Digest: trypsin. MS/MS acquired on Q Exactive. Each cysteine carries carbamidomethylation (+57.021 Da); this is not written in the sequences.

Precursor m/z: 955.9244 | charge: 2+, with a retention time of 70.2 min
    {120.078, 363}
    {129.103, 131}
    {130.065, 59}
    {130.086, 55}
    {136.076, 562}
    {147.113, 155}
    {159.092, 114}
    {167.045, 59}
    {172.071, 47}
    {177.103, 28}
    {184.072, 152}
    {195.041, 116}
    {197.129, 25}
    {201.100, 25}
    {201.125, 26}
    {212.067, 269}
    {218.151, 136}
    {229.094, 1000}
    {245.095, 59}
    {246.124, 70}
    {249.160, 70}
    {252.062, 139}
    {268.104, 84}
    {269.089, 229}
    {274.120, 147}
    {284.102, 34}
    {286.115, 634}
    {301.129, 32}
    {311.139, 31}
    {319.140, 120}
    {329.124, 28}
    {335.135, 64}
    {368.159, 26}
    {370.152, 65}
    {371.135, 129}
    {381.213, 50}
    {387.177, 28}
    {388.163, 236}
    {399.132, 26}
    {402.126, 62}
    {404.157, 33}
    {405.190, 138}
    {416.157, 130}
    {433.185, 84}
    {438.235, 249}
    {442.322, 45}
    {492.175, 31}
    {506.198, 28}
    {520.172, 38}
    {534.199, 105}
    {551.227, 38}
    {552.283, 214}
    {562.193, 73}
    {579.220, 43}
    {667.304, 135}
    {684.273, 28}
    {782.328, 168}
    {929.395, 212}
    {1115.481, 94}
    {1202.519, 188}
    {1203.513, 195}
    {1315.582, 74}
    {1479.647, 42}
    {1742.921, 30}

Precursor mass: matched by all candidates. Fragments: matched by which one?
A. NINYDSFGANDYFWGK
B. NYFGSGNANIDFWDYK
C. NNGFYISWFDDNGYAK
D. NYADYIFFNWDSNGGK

NNGFYISWFDDNGYAK, choice C. Matched b and y fragment ions: 1 for A, 1 for B, 14 for C and 1 for D.

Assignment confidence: confident
Explained peaks: 129.103: y1-H2O, 130.086: y1-NH3, 136.076: immonium Y, 147.113: y1, 159.092: immonium W, 172.071: int. NG, 201.100: a2, 201.125: y2-NH3, 212.067: b2-NH3, 218.151: y2, 229.094: b2, 246.124: int. SW-CO, 268.104: b3-H2O, 269.089: b3-NH3, 274.120: int. SW, 286.115: b3, 311.139: int. FY, 319.140: int. NGF, 335.135: int. NGY, 368.159: int. GFY, 381.213: y3, 402.126: int. DDNG, 405.190: a4, 416.157: b4-NH3, 433.185: b4, 438.235: y4, 492.175: int. FDDN, 552.283: y5, 579.220: b5-NH3, 667.304: y6, 782.328: y7, 929.395: y8, 1115.481: y9, 1202.519: y10, 1203.513: y10 isotope, 1315.582: y11